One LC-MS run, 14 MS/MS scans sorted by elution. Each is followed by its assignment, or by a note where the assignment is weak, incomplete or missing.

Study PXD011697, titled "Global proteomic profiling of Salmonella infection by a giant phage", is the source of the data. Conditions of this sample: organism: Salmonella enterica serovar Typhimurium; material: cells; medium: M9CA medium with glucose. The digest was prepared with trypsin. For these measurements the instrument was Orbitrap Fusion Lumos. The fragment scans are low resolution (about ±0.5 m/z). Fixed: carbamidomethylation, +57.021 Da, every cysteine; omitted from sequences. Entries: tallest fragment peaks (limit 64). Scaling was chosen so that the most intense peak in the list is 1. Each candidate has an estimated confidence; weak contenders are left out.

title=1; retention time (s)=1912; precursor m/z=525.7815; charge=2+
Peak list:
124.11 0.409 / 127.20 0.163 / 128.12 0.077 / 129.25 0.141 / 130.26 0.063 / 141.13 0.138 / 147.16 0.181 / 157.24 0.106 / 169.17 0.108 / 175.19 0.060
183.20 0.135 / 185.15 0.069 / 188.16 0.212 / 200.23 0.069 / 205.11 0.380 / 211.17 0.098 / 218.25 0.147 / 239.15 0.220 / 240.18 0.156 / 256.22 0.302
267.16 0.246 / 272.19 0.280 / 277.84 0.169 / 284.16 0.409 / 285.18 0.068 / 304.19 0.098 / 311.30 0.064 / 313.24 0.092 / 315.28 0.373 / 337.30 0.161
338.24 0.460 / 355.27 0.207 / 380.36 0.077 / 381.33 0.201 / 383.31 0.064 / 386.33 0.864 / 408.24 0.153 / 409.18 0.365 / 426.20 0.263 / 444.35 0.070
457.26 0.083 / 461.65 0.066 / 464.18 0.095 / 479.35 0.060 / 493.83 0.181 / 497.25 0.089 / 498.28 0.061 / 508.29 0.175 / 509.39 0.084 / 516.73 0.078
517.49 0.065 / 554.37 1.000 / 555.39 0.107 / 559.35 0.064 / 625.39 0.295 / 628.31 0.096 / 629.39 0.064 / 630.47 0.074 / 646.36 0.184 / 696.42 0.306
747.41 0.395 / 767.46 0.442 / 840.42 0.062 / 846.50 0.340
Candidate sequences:
* (+26)-QEAAAPAPAAK | 70%
Labelled peaks: y_1 = 147.16, y_2 = 218.25, y_4 = 386.33, y_5 = 457.26, y_6 = 554.37, y_6++ = 277.84, y_7 = 625.39, y_7++ = 313.24, y_8 = 696.42, y_9 = 767.46, b_2 = 284.16, b_3 = 355.27, b_4 = 426.20, b_5 = 497.25, y_2-H2O = 200.23, y_3-NH3 = 272.19, b_2-NH3 = 267.16, b_3-NH3 = 338.24, b_4-H2O = 408.24, b_4-NH3 = 409.18, b_5-H2O = 479.35, a_1 = 127.20, a_2 = 256.22, precursor-H2O++ = 516.73, y_6 13C = 555.39

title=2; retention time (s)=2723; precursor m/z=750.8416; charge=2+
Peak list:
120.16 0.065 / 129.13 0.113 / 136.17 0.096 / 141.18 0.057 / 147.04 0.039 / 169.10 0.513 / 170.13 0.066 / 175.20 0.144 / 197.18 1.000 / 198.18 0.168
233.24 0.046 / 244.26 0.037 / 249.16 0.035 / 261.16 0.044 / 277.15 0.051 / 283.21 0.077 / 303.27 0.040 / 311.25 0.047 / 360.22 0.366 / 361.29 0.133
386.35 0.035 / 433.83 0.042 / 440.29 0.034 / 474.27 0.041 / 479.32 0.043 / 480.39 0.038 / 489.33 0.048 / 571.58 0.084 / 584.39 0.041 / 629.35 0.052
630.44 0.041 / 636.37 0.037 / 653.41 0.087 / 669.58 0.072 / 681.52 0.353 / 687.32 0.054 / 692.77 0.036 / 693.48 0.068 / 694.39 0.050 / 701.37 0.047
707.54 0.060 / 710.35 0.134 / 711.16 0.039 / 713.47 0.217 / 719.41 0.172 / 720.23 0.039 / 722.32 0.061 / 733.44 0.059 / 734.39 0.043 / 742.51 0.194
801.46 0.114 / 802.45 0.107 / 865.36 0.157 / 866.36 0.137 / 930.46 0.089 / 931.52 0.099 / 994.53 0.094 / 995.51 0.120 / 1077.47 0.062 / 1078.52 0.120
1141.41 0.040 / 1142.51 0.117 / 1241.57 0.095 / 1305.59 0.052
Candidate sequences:
* (+26)-VAYFEGDNEM(ox)KR | 70%
Labelled peaks: y_1 = 175.20, y_2 = 303.27, y_7 = 865.36, y_8 = 994.53, y_9 = 1141.41, y_9++ = 571.58, b_2 = 197.18, b_3 = 360.22, b_5 = 636.37, b_4-H2O = 489.33, a_2 = 169.10, a_4 = 479.32, imm(F) = 120.16, imm(Y) = 136.17

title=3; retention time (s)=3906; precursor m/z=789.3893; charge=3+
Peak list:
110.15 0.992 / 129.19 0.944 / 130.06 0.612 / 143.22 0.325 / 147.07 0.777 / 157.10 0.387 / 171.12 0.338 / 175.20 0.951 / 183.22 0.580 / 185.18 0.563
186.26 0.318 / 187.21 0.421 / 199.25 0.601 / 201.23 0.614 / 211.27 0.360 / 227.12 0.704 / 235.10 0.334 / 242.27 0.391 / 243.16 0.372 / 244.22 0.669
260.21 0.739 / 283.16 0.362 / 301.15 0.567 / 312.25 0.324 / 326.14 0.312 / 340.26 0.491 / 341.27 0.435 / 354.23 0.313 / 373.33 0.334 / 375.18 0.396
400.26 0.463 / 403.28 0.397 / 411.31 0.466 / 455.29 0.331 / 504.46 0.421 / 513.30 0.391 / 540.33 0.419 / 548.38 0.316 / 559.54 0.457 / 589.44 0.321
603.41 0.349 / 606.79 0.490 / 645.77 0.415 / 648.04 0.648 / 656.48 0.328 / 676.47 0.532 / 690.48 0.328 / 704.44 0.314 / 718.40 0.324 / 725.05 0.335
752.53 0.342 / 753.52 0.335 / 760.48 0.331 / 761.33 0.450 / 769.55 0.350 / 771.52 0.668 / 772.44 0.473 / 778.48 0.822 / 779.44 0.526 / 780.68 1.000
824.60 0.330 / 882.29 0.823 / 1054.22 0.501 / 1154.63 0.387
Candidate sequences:
* KVLES(fo)AIANAEHNDGADIDDLK | 40%
* (fo)-KVLESAIANAEHNDGADIDDLK | 30%
Positional isomers that this scan does not fully resolve.
Labelled peaks, taking the likeliest candidate: y_1 = 147.07, y_2 = 260.21, y_3 = 375.18, y_5 = 603.41, y_6 = 718.40, y_11++ = 606.79, b_6 = 656.48, b_7 = 769.55, b_10++ = 513.30, b_11 = 1154.63, b_14++ = 761.33, b_20++ = 1054.22, imm(H) = 110.15

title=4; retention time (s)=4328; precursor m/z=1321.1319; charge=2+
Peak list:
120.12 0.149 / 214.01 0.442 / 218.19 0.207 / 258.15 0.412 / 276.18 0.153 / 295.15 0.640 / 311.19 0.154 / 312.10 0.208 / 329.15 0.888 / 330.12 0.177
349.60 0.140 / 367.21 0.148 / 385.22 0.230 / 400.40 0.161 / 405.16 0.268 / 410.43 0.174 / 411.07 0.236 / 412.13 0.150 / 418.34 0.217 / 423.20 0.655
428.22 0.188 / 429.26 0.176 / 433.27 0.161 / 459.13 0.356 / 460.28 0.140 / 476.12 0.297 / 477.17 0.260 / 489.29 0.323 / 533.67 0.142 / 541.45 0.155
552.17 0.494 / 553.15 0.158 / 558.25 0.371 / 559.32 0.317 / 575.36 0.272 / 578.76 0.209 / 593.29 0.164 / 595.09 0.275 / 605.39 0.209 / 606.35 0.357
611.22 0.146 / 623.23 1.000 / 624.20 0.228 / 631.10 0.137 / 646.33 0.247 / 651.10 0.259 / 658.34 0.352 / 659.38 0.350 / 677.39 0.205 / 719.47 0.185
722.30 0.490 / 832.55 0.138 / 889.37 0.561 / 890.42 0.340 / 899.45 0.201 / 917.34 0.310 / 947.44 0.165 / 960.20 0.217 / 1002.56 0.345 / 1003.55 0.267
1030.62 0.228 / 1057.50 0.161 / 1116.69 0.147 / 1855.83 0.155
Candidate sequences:
* FM(ox)QEAVPEGTGAMSAIIGLDDASIAK as its M+3 isotope | 90%
Labelled peaks: y_2 = 218.19, y_4 = 418.34, y_5 = 489.29, y_7 = 719.47, y_8 = 832.55, y_9 = 889.37, y_10 = 1002.56, b_2 = 295.15, b_3 = 423.20, b_4 = 552.17, b_5 = 623.23, b_6 = 722.30, b_3-H2O = 405.16, b_4 13C = 553.15, b_5 13C = 624.20, y_9 13C = 890.42, y_10 13C = 1003.55

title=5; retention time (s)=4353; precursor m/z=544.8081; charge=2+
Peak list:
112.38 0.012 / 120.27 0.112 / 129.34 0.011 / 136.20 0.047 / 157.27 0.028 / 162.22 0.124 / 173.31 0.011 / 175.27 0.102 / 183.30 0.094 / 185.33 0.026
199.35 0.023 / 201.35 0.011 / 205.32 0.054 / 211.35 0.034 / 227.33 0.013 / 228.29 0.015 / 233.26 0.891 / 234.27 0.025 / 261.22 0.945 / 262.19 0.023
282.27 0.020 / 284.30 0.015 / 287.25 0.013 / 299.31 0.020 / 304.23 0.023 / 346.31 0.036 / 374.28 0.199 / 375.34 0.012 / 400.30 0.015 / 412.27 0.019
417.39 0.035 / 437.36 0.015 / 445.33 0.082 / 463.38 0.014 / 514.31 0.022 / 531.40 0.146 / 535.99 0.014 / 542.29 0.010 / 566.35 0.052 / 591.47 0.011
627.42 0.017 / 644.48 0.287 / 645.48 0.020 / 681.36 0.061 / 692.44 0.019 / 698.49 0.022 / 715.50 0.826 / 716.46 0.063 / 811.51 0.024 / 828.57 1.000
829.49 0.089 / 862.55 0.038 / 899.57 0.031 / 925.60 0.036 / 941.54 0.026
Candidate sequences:
* (+26)-YAIALNLER | 85%
Precursor error: -0.9 ppm
Labelled peaks: y_1 = 175.27, y_2 = 304.23, y_3 = 417.39, y_4 = 531.40, y_5 = 644.48, y_6 = 715.50, y_7 = 828.57, y_8 = 899.57, b_2 = 261.22, b_3 = 374.28, b_4 = 445.33, y_1-H2O = 157.27, y_4-NH3 = 514.31, y_6-NH3 = 698.49, y_7-NH3 = 811.51, a_1 = 162.22, a_2 = 233.26, a_3 = 346.31, imm(Y) = 136.20, b_3 13C = 375.34, y_5 13C = 645.48, y_6 13C = 716.46, y_7 13C = 829.49

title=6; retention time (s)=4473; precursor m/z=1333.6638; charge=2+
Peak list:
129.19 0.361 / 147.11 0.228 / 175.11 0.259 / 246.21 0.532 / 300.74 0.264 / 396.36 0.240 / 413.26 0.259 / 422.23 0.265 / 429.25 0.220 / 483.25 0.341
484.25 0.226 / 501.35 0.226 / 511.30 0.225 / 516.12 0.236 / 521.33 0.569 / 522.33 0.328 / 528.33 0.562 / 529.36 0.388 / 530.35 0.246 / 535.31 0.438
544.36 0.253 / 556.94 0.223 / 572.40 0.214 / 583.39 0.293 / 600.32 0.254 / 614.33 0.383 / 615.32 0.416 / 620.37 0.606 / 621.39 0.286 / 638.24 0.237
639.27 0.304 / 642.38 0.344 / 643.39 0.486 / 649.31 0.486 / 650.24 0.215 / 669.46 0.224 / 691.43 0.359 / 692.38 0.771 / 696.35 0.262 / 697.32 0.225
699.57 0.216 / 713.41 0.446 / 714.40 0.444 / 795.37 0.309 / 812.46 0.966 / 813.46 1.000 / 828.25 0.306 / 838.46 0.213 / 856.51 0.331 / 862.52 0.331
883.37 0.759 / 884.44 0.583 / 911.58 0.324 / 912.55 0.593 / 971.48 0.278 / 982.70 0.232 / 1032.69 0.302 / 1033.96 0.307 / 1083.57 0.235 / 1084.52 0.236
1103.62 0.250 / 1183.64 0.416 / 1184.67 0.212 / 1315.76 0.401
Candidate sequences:
* KVANDQSIDLVVDAN(deam)TVAYNSSDVK | 60%
* KVANDQSIDLVVDANTVAYNSSDVK as its M+1 isotope | 35%
The 1 Da shift has two readings: isotope or deamidation.
Labelled peaks, taking the likeliest candidate: y_1 = 147.11, y_2 = 246.21, y_5 = 535.31, y_6 = 649.31, y_7 = 812.46, y_8 = 883.37, y_9 = 982.70, y_10 = 1083.57, b_4 = 413.26, b_5 = 528.33, b_8 = 856.51, b_9 = 971.48, b_10 = 1084.52, b_11 = 1183.64, b_13++ = 699.57, y_1-H2O = 129.19, b_4-NH3 = 396.36, b_5-NH3 = 511.30, b_6-H2O = 638.24, b_8-H2O = 838.46, y_6 13C = 650.24, b_11 13C = 1184.67

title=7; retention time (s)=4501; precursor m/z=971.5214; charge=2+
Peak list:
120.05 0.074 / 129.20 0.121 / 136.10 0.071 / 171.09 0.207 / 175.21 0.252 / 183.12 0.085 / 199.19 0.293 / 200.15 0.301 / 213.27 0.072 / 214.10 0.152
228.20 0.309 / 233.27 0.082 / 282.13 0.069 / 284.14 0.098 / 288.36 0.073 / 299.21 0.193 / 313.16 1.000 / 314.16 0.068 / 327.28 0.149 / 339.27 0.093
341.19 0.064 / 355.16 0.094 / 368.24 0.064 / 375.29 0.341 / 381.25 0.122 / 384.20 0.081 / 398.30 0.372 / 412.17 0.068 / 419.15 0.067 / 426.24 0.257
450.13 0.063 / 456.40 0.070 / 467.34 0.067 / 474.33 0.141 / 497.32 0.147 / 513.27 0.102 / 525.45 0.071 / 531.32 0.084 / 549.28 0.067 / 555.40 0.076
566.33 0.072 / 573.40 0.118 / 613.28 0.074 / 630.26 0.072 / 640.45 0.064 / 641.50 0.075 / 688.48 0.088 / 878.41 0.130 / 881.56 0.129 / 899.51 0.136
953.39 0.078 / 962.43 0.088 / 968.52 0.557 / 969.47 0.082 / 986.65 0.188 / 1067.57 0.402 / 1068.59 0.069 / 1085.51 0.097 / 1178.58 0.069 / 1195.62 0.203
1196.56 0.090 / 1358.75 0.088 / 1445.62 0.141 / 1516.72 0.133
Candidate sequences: no peptide assigned

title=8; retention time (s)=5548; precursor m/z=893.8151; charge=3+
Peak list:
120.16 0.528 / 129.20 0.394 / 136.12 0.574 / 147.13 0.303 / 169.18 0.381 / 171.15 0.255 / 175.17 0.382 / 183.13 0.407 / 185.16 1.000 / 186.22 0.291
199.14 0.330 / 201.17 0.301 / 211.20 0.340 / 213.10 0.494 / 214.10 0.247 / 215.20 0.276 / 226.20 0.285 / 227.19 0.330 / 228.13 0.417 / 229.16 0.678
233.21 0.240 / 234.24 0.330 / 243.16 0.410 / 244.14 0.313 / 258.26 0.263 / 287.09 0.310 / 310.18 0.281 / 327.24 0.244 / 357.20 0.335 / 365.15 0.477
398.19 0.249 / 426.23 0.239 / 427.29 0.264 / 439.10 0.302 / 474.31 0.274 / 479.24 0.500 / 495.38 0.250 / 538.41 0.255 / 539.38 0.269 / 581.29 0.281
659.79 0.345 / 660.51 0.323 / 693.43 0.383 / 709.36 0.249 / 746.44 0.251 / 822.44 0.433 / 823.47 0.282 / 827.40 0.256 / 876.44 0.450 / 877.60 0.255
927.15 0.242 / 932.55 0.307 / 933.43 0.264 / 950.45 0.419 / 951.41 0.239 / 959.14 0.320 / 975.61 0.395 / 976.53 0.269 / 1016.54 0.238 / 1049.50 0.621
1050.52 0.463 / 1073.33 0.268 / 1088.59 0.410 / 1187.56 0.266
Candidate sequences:
* VLPITIHGDAAVTGQGVVQETLNMSK as its M+1 isotope | 90%
Labelled peaks: y_1 = 147.13, y_2 = 234.24, y_3 = 365.15, y_3++ = 183.13, y_4 = 479.24, y_6 = 693.43, y_7 = 822.44, y_8 = 950.45, y_9 = 1049.50, b_2 = 213.10, b_3 = 310.18, b_11 = 1088.59, a_2 = 185.16, y_14++ or a_7 = 746.44, y_11-H2O or b_12 = 1187.56, y_7 13C = 823.47, y_8 13C = 951.41, y_9 13C = 1050.52

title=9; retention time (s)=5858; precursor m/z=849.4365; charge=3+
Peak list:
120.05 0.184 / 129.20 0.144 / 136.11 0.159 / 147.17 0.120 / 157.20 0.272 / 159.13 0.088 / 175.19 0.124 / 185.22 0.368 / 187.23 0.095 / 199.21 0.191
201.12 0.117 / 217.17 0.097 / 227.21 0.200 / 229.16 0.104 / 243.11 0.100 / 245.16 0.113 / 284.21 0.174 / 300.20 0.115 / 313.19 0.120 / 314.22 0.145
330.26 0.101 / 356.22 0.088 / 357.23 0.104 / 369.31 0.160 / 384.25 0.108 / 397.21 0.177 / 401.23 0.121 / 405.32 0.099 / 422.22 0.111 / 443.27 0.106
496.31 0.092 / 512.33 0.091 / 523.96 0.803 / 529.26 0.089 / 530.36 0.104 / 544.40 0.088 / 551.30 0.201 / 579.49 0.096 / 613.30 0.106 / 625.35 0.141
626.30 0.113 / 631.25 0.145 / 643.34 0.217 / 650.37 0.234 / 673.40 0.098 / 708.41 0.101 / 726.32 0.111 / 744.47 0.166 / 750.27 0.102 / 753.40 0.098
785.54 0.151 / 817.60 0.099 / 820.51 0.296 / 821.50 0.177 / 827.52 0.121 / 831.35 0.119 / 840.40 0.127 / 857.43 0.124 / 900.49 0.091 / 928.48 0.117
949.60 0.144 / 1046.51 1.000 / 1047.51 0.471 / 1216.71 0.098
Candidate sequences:
* ALESTELLAENSAGLPEGIVEQFK as its M+1 isotope | 85%
* ALESTELLAEN(deam)SAGLPEGIVEQFK | 10%
The 1 Da shift has two readings: isotope or deamidation.
Labelled peaks, taking the likeliest candidate: y_1 = 147.17, y_3 = 422.22, y_4 = 551.30, y_5 = 650.37, y_7 = 820.51, y_8 = 949.60, y_9 = 1046.51, y_9++ = 523.96, y_11 = 1216.71, b_2 = 185.22, b_3 = 314.22, b_4 = 401.23, b_6 = 631.25, b_7 = 744.47, b_8 = 857.43, b_9 = 928.48, b_6-H2O = 613.30, a_2 = 157.20, imm(F) = 120.05, y_7 13C = 821.50, y_9 13C = 1047.51

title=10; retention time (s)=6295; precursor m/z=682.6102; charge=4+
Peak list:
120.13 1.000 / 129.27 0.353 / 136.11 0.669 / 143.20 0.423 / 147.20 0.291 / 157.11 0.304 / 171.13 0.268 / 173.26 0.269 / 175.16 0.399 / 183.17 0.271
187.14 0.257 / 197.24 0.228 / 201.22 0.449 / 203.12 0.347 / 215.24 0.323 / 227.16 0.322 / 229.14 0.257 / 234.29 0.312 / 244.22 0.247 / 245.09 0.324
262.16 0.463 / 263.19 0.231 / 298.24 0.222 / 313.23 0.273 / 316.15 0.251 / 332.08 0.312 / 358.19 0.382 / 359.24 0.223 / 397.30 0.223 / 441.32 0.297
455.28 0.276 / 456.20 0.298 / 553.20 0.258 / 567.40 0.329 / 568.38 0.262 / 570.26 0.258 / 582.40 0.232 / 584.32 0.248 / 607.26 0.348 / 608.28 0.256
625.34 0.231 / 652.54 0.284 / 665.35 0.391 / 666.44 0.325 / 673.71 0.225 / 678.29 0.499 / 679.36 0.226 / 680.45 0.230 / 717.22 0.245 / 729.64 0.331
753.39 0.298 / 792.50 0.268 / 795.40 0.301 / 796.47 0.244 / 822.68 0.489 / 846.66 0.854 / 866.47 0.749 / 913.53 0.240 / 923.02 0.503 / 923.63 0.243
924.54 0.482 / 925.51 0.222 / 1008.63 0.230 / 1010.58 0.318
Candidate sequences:
* RIPVTLDQIPPEMINAFIATEDSR as its M+1 isotope | 90%
Labelled peaks: y_1 = 175.16, y_2 = 262.16, y_5 = 607.26, y_6 = 678.29, b_5 = 567.40, b_7 = 795.40, b_8 = 923.63, y_1-H2O = 157.11, y_2-H2O = 244.22, a_9 = 1008.63, b_6 or b_12++ = 680.45, imm(F) = 120.13, y_6 13C = 679.36

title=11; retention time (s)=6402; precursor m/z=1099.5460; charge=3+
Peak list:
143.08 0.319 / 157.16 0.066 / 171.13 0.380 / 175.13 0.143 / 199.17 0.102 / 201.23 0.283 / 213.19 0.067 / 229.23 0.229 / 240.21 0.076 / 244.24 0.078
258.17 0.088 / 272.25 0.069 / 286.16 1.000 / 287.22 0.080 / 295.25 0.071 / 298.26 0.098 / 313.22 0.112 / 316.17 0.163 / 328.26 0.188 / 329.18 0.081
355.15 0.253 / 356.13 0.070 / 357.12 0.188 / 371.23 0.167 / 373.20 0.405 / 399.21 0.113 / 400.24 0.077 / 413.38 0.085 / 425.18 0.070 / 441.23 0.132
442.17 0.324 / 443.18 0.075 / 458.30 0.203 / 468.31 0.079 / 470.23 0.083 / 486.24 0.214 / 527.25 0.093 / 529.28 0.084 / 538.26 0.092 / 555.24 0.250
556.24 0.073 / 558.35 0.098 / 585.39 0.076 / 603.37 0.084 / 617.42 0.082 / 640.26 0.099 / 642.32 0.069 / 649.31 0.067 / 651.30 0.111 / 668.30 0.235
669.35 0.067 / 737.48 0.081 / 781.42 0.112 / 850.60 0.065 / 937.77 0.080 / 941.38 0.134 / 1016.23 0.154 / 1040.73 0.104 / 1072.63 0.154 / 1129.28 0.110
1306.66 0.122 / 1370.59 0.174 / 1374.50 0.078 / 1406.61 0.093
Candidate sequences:
* GLDLSPTNELLIDESLIGW(diox)KEYEM(ox)EVVR | 85%
Precursor error: -0.2 ppm
Labelled peaks: y_1 = 175.13, y_3 = 373.20, y_5 = 649.31, y_7 = 941.38, y_11++ = 737.48, y_13++ = 850.60, y_16++ = 1016.23, y_17++ = 1072.63, y_18++ = 1129.28, y_23++ = 1406.61, y_23+++ = 937.77, b_2 = 171.13, b_3 = 286.16, b_4 = 399.21, b_5 = 486.24, y_1-H2O = 157.16, y_3-H2O = 355.15, b_5-H2O = 468.31, b_8-NH3 = 781.42, a_2 = 143.08, a_3 = 258.17, a_4 = 371.23, y_3-H2O 13C = 356.13

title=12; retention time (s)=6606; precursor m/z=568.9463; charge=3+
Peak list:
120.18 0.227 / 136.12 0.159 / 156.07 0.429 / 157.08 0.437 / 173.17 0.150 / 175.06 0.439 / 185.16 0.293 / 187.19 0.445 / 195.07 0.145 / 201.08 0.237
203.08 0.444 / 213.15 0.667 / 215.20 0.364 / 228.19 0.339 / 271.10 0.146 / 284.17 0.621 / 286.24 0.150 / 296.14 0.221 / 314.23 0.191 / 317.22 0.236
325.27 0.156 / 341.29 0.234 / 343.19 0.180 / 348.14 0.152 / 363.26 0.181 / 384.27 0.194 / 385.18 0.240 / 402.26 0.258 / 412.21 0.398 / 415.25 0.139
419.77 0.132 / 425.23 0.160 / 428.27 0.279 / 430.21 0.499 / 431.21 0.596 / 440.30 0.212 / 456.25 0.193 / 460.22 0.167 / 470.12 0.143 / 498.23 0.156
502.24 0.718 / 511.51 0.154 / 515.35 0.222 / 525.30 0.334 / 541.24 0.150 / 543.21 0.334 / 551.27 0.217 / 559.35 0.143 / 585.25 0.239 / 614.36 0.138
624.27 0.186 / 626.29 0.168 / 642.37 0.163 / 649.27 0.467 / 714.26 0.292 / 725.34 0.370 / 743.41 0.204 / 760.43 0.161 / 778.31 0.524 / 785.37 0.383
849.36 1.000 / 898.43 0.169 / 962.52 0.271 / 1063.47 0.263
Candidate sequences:
* SDGGLLVTLAEM(ox)AFAGH | 99%
Precursor error: -1.1 ppm
Labelled peaks: y_1 = 156.07, y_2 = 213.15, y_3 = 284.17, y_4 = 431.21, y_5 = 502.24, y_6 = 649.27, y_6++ = 325.27, y_7 = 778.31, y_8 = 849.36, y_8++ = 425.23, y_9 = 962.52, y_10 = 1063.47, b_2 = 203.08, b_4 = 317.22, b_5 = 430.21, b_6 = 543.21, b_7 = 642.37, b_8 = 743.41, y_2-H2O = 195.07, b_5-H2O = 412.21, b_6-H2O = 525.30, b_7-H2O = 624.27, b_8-H2O++ = 363.26, b_9-H2O++ = 419.77, a_2 = 175.06, a_7 = 614.36, imm(F) = 120.18

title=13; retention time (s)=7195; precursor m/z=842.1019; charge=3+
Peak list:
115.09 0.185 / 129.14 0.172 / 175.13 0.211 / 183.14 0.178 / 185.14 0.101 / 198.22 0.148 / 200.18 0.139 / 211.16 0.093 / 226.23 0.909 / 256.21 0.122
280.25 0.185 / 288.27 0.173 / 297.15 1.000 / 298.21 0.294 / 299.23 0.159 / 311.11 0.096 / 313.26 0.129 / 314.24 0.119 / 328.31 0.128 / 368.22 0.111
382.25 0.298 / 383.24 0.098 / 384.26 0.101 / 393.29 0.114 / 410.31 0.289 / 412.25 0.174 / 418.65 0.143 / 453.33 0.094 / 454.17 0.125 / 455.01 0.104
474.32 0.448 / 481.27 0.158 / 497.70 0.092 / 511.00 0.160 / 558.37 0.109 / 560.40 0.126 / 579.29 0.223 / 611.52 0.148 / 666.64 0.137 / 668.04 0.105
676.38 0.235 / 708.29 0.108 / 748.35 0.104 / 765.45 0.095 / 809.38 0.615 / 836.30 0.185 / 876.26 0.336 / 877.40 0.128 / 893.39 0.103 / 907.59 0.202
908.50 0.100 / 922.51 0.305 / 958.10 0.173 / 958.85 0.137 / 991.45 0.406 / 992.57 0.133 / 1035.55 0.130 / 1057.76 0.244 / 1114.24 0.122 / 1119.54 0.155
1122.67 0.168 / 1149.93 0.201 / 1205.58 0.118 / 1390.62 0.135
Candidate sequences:
* EDEPMPLTSGEFAVLKALVSHPR as its M+1 isotope | 35%
Labelled peaks: y_1 = 175.13, y_6 = 708.29, y_8 = 907.59, y_9++ = 511.00, y_10 = 1119.54, y_10++ = 560.40, b_15++ = 809.38

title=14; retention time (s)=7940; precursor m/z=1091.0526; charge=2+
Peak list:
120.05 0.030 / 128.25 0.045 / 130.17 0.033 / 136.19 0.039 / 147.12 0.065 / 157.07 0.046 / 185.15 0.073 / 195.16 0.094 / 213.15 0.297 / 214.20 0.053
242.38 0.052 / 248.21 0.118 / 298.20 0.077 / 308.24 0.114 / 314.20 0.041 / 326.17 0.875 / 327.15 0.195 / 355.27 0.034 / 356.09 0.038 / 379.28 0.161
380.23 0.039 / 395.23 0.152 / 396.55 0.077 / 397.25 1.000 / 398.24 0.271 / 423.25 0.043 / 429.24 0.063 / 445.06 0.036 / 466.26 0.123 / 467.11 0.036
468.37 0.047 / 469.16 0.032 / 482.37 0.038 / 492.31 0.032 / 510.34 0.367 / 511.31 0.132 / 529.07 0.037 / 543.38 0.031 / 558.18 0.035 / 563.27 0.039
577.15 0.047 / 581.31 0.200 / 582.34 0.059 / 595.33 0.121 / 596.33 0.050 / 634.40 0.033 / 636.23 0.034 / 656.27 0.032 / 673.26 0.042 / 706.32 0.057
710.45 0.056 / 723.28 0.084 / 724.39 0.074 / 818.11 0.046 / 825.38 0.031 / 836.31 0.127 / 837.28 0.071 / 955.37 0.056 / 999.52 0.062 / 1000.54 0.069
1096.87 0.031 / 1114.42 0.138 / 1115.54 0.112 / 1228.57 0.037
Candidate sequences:
* (ac)-LGLALAEDEIDYLQEAFTK | 90%
Precursor error: +0.8 ppm
Labelled peaks: y_1 = 147.12, y_2 = 248.21, y_3 = 395.23, y_4 = 466.26, y_5 = 595.33, y_6 = 723.28, y_8 = 999.52, y_9 = 1114.42, b_2 = 213.15, b_3 = 326.17, b_4 = 397.25, b_5 = 510.34, b_6 = 581.31, b_7 = 710.45, b_8 = 825.38, y_1-NH3 = 130.17, y_6-NH3 = 706.32, b_2-H2O = 195.16, b_3-H2O = 308.24, b_4-H2O = 379.28, b_5-H2O = 492.31, b_6-H2O = 563.27, a_1 = 128.25, a_2 = 185.15, a_3 = 298.20, a_5 = 482.37, y_7 or y_14++ = 836.31, imm(F) = 120.05, imm(Y) = 136.19, b_4 13C = 398.24, y_4 13C = 467.11, b_5 13C = 511.31, b_6 13C = 582.34, y_5 13C = 596.33, y_9 13C = 1115.54